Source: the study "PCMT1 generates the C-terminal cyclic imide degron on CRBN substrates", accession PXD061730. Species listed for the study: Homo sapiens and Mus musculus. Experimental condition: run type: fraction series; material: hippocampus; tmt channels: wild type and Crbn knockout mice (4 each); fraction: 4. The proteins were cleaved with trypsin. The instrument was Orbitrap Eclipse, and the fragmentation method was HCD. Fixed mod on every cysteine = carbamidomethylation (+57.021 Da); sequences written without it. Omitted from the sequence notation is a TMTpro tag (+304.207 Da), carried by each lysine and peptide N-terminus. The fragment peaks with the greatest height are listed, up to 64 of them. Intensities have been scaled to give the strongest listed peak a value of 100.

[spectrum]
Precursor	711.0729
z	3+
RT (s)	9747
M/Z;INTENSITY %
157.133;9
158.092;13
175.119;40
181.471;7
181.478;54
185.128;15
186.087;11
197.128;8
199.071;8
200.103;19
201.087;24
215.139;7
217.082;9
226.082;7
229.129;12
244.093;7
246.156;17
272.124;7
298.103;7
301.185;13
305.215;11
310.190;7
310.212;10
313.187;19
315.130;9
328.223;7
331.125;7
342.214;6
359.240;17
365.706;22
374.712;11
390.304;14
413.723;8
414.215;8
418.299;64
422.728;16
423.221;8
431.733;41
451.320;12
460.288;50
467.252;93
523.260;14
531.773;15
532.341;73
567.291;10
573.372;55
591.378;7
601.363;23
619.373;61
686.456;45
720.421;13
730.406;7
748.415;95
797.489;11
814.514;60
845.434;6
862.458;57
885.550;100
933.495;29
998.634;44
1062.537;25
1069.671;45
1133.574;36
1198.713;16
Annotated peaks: {"y1": 175.119, "y2": 246.156, "y3": 359.240, "y4": 460.288, "y5": 573.372, "y6": 686.456, "y7": 814.514, "y8": 885.550, "y9": 998.634, "y10": 1069.671, "y11": 1198.713, "b1": 418.299, "b2": 532.341, "b3": 619.373, "b4": 748.415, "b5": 862.458, "b6": 933.495, "b7": 1062.537, "b8": 1133.574, "y1-NH3": 158.092, "y2-NH3": 229.129, "y3-NH3": 342.214, "y7-NH3": 797.489, "b3-H2O": 601.363, "b4-H2O": 730.406, "b5-NH3": 845.434, "a1": 390.304, "a3": 591.378, "a4": 720.421, "AL-CO internal": 157.133, "AL internal": 185.128, "NA internal": 186.087, "LT-H2O internal": 197.128, "SE-H2O internal": 199.071, "AQ internal": 200.103, "AE internal": 201.087, "LT internal": 215.139, "SE internal": 217.082, "EN-H2O internal": 226.082, "EN internal": 244.093, "AEA internal": 272.124, "LLT-H2O internal": 310.212, "LAQ internal": 313.187, "ENA internal": 315.130, "LLT internal": 328.223, "NSE internal": 331.125, "intact tag": 305.215}
Candidate: INSENAEALAQLLTLAR 0.99
Modified residues: only the fixed ones; Calculated monoisotopic mass: 2130.1969 Da; Precursor error: -0.0 ppm; Backbone bonds with an ion: 16 of 16; From protein: E3 ubiquitin-protein ligase UBR1 (Ubr1, O70481); Neutral mass: 2130.197 Da; Order not shown by the fragments: none